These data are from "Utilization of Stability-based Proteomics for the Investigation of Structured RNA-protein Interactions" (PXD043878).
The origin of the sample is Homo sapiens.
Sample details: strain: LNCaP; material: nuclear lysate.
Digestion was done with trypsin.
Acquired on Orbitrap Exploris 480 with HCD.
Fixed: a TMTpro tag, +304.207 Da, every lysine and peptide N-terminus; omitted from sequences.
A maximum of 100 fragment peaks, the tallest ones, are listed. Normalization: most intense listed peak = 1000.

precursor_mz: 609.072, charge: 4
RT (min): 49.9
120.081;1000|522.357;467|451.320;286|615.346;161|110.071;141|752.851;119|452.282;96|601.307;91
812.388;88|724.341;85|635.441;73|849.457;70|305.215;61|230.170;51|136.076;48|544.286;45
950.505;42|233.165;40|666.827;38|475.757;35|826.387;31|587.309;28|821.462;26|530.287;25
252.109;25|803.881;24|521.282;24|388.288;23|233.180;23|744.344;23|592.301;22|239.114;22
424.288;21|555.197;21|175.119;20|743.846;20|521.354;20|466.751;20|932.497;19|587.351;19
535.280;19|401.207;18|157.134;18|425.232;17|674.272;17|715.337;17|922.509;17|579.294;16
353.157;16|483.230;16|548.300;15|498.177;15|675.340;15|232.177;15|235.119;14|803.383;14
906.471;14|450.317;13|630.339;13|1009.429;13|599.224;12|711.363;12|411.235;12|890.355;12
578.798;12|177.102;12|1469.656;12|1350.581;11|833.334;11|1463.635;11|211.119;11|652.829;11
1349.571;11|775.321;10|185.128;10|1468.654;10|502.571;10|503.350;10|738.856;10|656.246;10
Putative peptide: FYPHTHNMDGFFIAK
Confidence: near certain
PTMs: only the fixed ones; Bond coverage: 13 of 14; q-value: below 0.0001; Protein: 28S rRNA (cytosine(4447)-C(5))-methyltransferase (NOP2, P46087); Neutral mass: 2432.259 Da; Order taken from the database: P3-H4
Marked peaks: 451.32 y1 | 522.36 y2 | 635.44 y3 | 452.28 b1 | 615.35 b2 | 849.46 b4 | 425.23 b4++ | 950.51 b5 | 475.76 b5++ | 544.29 b6++ | 601.31 b7++ | 401.21 b7+++ | 666.83 b8++ | 724.34 b9++ | 483.23 b9+++ | 752.85 b10++ | 826.39 b11++ | 932.50 b5-H2O | 466.75 b5-H2O++ | 535.28 b6-H2O++ | 592.30 b7-H2O++ | 715.34 b9-H2O++ | 743.85 b10-H2O++ | 744.34 b10-NH3++ | 424.29 a1 | 587.35 a2 | 821.46 a4 | 922.51 a5 | 157.13 IA-CO internal | 185.13 IA internal | 211.12 HT-CO internal | 235.12 PH internal | 239.11 HT internal | 252.11 HN internal | 353.16 THN internal | 498.18 HNMD internal | 110.07 imm H | 120.08 imm F | 136.08 imm Y | 305.22 intact tag